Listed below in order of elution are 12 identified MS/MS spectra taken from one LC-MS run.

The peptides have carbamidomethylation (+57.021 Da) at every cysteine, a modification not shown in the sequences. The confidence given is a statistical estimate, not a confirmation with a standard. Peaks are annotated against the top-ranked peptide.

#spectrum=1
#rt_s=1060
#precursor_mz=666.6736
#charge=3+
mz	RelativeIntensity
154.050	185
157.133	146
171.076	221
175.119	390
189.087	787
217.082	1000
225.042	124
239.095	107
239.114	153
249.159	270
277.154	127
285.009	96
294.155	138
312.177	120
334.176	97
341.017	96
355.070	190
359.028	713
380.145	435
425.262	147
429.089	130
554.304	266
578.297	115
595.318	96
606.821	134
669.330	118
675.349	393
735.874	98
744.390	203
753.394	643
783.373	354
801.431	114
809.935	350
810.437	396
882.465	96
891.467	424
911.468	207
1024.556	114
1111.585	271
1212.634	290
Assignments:
* 175.119 = y1 +R
* 312.177 = y2 +H
* 425.262 = y3 +I
* 554.304 = y4 +E
* 669.330 = y5 +D
* 783.373 = y6 +N
* 911.468 = y7 +K
* 1024.556 = y8 +L
* 1111.585 = y9 +S
* 1212.634 = y10 +T
* 606.821 = y10 2+
* 675.349 = y11 2+ +H
* 753.394 = y13 2+ +GV
* 809.935 = y14 2+ +L
* 891.467 = y15 2+ +Y
* 217.082 = b2 +SE
* 380.145 = b3 +Y
* 744.390 = y13-H2O 2+
* 801.431 = y14-NH3 2+
* 882.465 = y15-H2O 2+
* 189.087 = a2
* 239.114 = int HT
* 249.159 = int YL-CO
* 277.154 = int YL
* 294.155 = int GVH
* 334.176 = int YLG
* 810.437 = y14 2+ isotope
Top candidate: SEYLGVHTSLKNDEIHR 99%
Modified residues: none | Molecular formula: C86H136N26O29 | Calculated mass: 1996.9967 Da | Intensity explained: 78% | Cleavages seen: 14 of 16 | Measured neutral mass: 1996.999 Da

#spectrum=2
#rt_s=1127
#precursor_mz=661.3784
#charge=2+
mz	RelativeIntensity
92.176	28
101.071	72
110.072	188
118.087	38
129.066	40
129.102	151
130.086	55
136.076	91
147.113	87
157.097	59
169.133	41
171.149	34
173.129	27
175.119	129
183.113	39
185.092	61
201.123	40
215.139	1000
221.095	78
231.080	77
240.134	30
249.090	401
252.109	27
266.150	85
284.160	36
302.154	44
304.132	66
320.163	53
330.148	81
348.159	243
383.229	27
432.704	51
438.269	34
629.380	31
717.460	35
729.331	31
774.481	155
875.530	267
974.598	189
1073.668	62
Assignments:
* 175.119 = y1 +R
* 717.460 = y6
* 774.481 = y7 +G
* 875.530 = y8 +T
* 438.269 = y8 2+
* 974.598 = y9 +V
* 1073.668 = y10 +V
* 249.090 = b2 +M[+15.9949]T
* 348.159 = b3 +V
* 185.092 = b2-CH4SO
* 231.080 = b2-H2O
* 284.160 = b3-CH4SO
* 330.148 = b3-H2O
* 383.229 = b4-CH4SO
* 221.095 = a2
* 320.163 = a3
* 629.380 = parent-CH4SO 2+
* 173.129 = int TV-CO
* 183.113 = int TV-H2O
* 201.123 = int TV
* 215.139 = int LT
Top candidate: M[+15.9949]TVVTGSLTIKR 99%
Modified residues: oxidation on M1 | Molecular formula: C56H104N16O18S | Calculated mass: 1320.7435 Da | Intensity explained: 72% | Cleavages seen: 6 of 11 | Measured neutral mass: 1320.742 Da

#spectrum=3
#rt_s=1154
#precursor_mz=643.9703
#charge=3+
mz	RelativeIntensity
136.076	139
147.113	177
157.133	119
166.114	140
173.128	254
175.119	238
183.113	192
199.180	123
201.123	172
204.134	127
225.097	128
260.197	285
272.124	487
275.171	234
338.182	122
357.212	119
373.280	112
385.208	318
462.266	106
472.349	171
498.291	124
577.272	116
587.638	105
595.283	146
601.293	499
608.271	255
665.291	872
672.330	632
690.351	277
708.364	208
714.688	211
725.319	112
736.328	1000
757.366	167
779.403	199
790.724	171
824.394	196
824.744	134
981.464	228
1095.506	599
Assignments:
* 147.113 = y1 +K
* 204.134 = y2 +G
* 275.171 = y3 +A
* 608.271 = y6 +GEM[+15.9949]
* 665.291 = y7 +G
* 736.328 = y8 +A
* 272.124 = b3 +GDV
* 595.283 = b6 +VSH
* 708.364 = b7 +I
* 779.403 = b8 +A
* 981.464 = b10 +SD
* 1095.506 = b11 +N
* 601.293 = y7-CH4SO
* 672.330 = y8-CH4SO
* 577.272 = b6-H2O
* 690.351 = b7-H2O
* 225.097 = int SH
* 338.182 = int SHI
Top candidate: GDVVSHIASDNVAGGEM[+15.9949]AGK 99%
Modified residues: oxidation on M17 | Molecular formula: C78H128N24O31S | Calculated mass: 1928.8898 Da | Intensity explained: 63% | Cleavages seen: 12 of 19 | Measured neutral mass: 1928.889 Da

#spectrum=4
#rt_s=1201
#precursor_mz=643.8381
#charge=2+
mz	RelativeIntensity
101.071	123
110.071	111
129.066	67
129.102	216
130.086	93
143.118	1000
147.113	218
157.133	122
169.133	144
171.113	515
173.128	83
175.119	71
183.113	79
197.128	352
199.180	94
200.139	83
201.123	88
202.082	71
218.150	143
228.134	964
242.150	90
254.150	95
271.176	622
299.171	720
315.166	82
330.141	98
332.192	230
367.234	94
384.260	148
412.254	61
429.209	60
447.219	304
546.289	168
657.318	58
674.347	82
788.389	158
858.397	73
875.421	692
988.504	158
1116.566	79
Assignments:
* 147.113 = y1 +K
* 218.150 = y2 +A
* 332.192 = y3 +N
* 447.219 = y4 +D
* 546.289 = y5 +V
* 674.347 = y6 +Q
* 788.389 = y7 +N
* 875.421 = y8 +S
* 988.504 = y9 +I
* 1116.566 = y11 +GA
* 171.113 = b2 +GL
* 228.134 = b3 +G
* 299.171 = b4 +A
* 412.254 = b5 +I
* 129.102 = y1-H2O
* 130.086 = y1-NH3
* 201.123 = y2-NH3
* 315.166 = y3-NH3
* 429.209 = y4-H2O
* 657.318 = y6-NH3
* 858.397 = y8-NH3
* 143.118 = a2
* 200.139 = a3
* 271.176 = a4
* 384.260 = a5
* 129.066 = int GA
* 202.082 = int SN
* 242.150 = int LGA
* 330.141 = int SNQ
* 101.071 = Imm-Q
Top candidate: GLGAISNQVDNAK 99%
Modified residues: none | Molecular formula: C53H91N17O20 | Calculated mass: 1285.6626 Da | Intensity explained: 86% | Cleavages seen: 11 of 12 | Measured neutral mass: 1285.662 Da

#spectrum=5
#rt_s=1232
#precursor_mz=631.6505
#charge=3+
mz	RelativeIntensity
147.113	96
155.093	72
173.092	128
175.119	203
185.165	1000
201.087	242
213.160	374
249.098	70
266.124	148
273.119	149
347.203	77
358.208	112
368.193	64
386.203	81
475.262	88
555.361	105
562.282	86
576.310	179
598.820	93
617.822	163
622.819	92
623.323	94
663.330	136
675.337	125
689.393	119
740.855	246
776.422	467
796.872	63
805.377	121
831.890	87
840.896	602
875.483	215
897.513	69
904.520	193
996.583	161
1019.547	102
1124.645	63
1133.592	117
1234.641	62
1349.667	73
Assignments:
* 175.119 = y1 +R
* 347.203 = y3 +AT
* 475.262 = y4 +Q
* 576.310 = y5 +T
* 689.393 = y6 +L
* 776.422 = y7 +S
* 904.520 = y8 +K
* 1019.547 = y9 +D
* 1133.592 = y10 +N
* 1234.641 = y11 +T
* 617.822 = y11 2+
* 1349.667 = y12 +D
* 675.337 = y12 2+
* 740.855 = y13 2+ +M
* 805.377 = y14 2+ +E
* 840.896 = y15 2+ +A
* 213.160 = b2 +VI
* 796.872 = y14-NH3 2+
* 831.890 = y15-H2O 2+
* 185.165 = a2
* 173.092 = int AT
* 201.087 = int AE
Top candidate: VIAEMDTNDKSLTQATR 99%
Modified residues: none | Molecular formula: C77H133N23O30S | Calculated mass: 1891.9309 Da | Intensity explained: 72% | Cleavages seen: 14 of 16 | Measured neutral mass: 1891.930 Da
Likely co-fragmented peptide: SAGGIVLTGSAAEK (2+), giving y1 147.113, b4 273.119, b5 386.203, y6 562.282, y7 663.330, y9 875.483

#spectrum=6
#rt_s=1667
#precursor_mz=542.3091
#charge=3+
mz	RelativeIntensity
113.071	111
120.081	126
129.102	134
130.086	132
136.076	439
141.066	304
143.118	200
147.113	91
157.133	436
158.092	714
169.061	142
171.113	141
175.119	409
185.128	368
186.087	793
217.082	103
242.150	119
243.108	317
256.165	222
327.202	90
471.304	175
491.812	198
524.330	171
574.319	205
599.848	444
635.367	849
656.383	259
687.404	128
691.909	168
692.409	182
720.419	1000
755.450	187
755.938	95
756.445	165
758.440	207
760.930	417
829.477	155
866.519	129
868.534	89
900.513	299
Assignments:
* 175.119 = y1 +R
* 491.812 = y8 2+
* 599.848 = y10 2+ +SE
* 635.367 = y11 2+ +A
* 691.909 = y12 2+ +L
* 720.419 = y13 2+ +G
* 755.938 = y14 2+ +A
* 186.087 = b2 +NA
* 243.108 = b3 +G
* 524.330 = y4-NH3
* 866.519 = y7-NH3
* 169.061 = b2-NH3
* 158.092 = a2
* 143.118 = int GL-CO
* 171.113 = int GL
* 217.082 = int SE
* 242.150 = int LQ
* 692.409 = y12 2+ isotope
* 756.445 = y14 2+ isotope
Top candidate: NAGLASEVTLQPLRR 99%
Modified residues: none | Molecular formula: C69H121N23O22 | Calculated mass: 1623.9057 Da | Intensity explained: 58% | Cleavages seen: 7 of 14 | Measured neutral mass: 1623.905 Da
Likely co-fragmented peptide: ALAAALGQIEK (2+), giving y1 147.113, b2 185.128, b3 256.165, b4 327.202, y5 574.319, y6 687.404, y7 758.440, y8 829.477, y9 900.513

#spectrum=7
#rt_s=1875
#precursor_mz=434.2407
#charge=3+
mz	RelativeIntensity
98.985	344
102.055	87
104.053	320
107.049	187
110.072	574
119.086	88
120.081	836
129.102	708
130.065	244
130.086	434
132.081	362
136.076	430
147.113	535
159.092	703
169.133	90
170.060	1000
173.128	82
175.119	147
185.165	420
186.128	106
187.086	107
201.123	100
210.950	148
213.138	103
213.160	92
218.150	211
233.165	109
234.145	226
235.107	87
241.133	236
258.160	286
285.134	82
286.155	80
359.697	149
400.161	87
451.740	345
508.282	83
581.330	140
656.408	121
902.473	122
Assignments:
* 147.113 = y1 +K
* 234.145 = y2 +S
* 581.330 = y5 +FTV
* 359.697 = y6 2+ +H
* 902.473 = y8 +PS
* 451.740 = y8 2+
* 508.282 = y9 2+ +L
* 286.155 = b2 +WV
* 129.102 = y1-H2O
* 130.086 = y1-NH3
* 258.160 = a2
* 173.128 = int TV-CO
* 185.165 = int VL-CO
* 201.123 = int TV
* 213.160 = int VL
* 285.134 = int HF
* 110.072 = Imm-H
* 120.081 = Imm-F
* 159.092 = Imm-W
Top candidate: WVLPSHFTVSK 99%
Modified residues: none | Molecular formula: C63H93N15O15 | Calculated mass: 1299.6976 Da | Intensity explained: 57% | Cleavages seen: 6 of 10 | Measured neutral mass: 1299.700 Da

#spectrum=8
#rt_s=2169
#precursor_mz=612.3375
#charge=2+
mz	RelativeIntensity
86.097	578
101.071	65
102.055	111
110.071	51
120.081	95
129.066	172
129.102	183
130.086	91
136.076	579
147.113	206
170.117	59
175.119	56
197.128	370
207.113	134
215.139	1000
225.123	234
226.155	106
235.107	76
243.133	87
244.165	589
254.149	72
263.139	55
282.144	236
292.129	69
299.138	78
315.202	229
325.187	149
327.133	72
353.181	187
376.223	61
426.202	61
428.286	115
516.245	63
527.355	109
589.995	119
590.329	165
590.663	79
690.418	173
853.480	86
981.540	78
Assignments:
* 147.113 = y1 +K
* 244.165 = y2 +P
* 315.202 = y3 +A
* 428.286 = y4 +L
* 527.355 = y5 +V
* 690.418 = y6 +Y
* 853.480 = y7 +Y
* 981.540 = y9 +GA
* 243.133 = b2 +EI
* 129.102 = y1-H2O
* 130.086 = y1-NH3
* 226.155 = y2-H2O
* 225.123 = b2-H2O
* 282.144 = b3-H2O
* 353.181 = b4-H2O
* 516.245 = b5-H2O
* 102.055 = a1
* 215.139 = a2
* 101.071 = int GA-CO
* 129.066 = int GA
* 207.113 = int AY-CO
* 235.107 = int AY
* 263.139 = int YV
* 292.129 = int GAY
* 299.138 = int YY-CO
* 327.133 = int YY
* 376.223 = int YVL
* 426.202 = int YYV
* 86.097 = Imm-L/I
* 136.076 = Imm-Y
Top candidate: EIGAYYVLAPK 99%
Modified residues: none | Molecular formula: C59H90N12O16 | Calculated mass: 1222.6598 Da | Intensity explained: 83% | Cleavages seen: 8 of 10 | Measured neutral mass: 1222.660 Da

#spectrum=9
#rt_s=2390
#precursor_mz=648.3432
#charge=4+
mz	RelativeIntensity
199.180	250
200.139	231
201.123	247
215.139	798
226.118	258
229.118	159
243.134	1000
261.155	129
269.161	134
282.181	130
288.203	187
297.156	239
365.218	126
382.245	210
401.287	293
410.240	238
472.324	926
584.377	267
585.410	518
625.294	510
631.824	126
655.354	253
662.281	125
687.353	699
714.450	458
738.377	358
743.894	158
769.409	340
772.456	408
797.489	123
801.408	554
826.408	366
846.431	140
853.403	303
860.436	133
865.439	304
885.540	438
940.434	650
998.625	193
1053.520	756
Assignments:
* 288.203 = y2 +LR
* 401.287 = y3 +L
* 472.324 = y4 +A
* 585.410 = y5 +L
* 714.450 = y6 +E
* 687.353 = b11 2+
* 743.894 = b12 2+ +L
* 801.408 = b13 2+ +D
* 865.439 = b14 2+ +Q
* 797.489 = y7-CH4SO
Top candidate: M[+15.9949]RPYLSRPLQDLDQM[+15.9949]ELALLR 90%
Modified residues: oxidation on M1 and oxidation on M15 | Molecular formula: C112H188N32O34S2 | Calculated mass: 2589.3407 Da | Intensity explained: 31% | Cleavages seen: 9 of 20 | Measured neutral mass: 2589.344 Da

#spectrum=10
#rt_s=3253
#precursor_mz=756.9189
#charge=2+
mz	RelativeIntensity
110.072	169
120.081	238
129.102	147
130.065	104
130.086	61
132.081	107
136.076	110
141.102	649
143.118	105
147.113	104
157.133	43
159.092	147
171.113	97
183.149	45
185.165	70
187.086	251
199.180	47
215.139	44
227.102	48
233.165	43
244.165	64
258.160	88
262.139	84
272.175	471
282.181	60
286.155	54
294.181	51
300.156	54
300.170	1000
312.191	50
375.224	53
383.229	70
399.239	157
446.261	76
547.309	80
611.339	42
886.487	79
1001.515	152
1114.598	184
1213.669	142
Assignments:
* 147.113 = y1 +K
* 262.139 = y2 +D
* 375.224 = y3 +I
* 446.261 = y4 +A
* 547.309 = y5 +T
* 886.487 = y8 +EPL
* 1001.515 = y9 +D
* 1114.598 = y10 +L
* 1213.669 = y11 +V
* 300.170 = b2 +LW
* 399.239 = b3 +V
* 129.102 = y1-H2O
* 130.086 = y1-NH3
* 272.175 = a2
* 215.139 = int LT
* 227.102 = int EP
* 258.160 = int WV-CO
* 286.155 = int WV
* 294.181 = int PLT-H2O
* 300.156 = int AID
* 312.191 = int PLT
* 383.229 = int PLTA
* 611.339 = int PLTAID
* 159.092 = Imm-W
Top candidate: LWVLDEPLTAIDK 99%
Modified residues: none | Molecular formula: C71H113N15O21 | Calculated mass: 1511.8235 Da | Intensity explained: 61% | Cleavages seen: 9 of 12 | Measured neutral mass: 1511.823 Da

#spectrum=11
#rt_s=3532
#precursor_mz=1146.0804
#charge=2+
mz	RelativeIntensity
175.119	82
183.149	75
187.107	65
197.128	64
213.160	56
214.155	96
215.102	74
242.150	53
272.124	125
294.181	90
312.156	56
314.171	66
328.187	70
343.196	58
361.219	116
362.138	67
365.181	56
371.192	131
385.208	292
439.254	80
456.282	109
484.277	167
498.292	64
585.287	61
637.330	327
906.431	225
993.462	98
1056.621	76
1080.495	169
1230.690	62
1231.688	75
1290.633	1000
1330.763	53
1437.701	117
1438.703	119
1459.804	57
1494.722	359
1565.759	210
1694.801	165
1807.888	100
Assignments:
* 175.119 = y1 +R
* 361.219 = y3 +SV
* 637.330 = y5 +FE
* 906.431 = y8 +PGD
* 993.462 = y9 +S
* 1080.495 = y10 +S
* 1290.633 = y12 +PI
* 1437.701 = y13 +F
* 1494.722 = y14 +G
* 1565.759 = y15 +A
* 1694.801 = y16 +E
* 1807.888 = y17 +I
* 385.208 = b4
* 484.277 = b5 +V
* 456.282 = a5
* 187.107 = int SV
* 213.160 = int VI
* 215.102 = int VD
* 272.124 = int GVD
* 314.171 = int VDV
* 328.187 = int DVI
* 371.192 = int GVDV
* 1438.703 = y13 isotope
Top candidate: LGVDVIEAGFPISSPGDFESVR 99%
Modified residues: none | Molecular formula: C103H159N25O34 | Calculated mass: 2290.1481 Da | Intensity explained: 79% | Cleavages seen: 13 of 21 | Measured neutral mass: 2290.146 Da

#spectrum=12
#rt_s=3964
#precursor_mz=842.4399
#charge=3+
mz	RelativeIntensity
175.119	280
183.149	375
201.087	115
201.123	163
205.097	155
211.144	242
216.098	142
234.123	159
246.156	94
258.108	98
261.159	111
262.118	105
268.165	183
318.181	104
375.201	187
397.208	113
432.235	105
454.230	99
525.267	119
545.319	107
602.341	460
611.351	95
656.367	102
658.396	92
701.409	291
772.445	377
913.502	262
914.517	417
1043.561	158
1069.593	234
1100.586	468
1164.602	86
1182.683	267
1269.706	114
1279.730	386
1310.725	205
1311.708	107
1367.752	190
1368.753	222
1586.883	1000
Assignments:
* 175.119 = y1 +R
* 246.156 = y2 +A
* 432.235 = y3 +W
* 545.319 = y4 +L
* 602.341 = y5 +G
* 701.409 = y6 +V
* 772.445 = y7 +A
* 914.517 = y9 +AA
* 1043.561 = y10 +E
* 1100.586 = y11 +G
* 1310.725 = y13 +PI
* 1367.752 = y14 +G
* 216.098 = int AGS
* 258.108 = int EAG
* 268.165 = int LGP
* 397.208 = int PIGE
* 1368.753 = y14 isotope
Top candidate: SASEAGSAALEALGPIGEAAAVGLWAR 90%
Modified residues: none | Molecular formula: C110H177N31O37 | Calculated mass: 2524.2922 Da | Intensity explained: 46% | Cleavages seen: 12 of 26 | Measured neutral mass: 2524.298 Da

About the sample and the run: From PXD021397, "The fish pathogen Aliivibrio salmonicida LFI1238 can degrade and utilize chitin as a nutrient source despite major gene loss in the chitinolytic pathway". The sample comes from Aliivibrio salmonicida LFI1238. Recorded for this sample: strain: LFI1238; medium: minimal medium with 1% beta-chitin as sole carbon source; time: mid-exponential phase. The digestion used trypsin. Peptides were fragmented with HCD and the spectra were recorded on Q Exactive.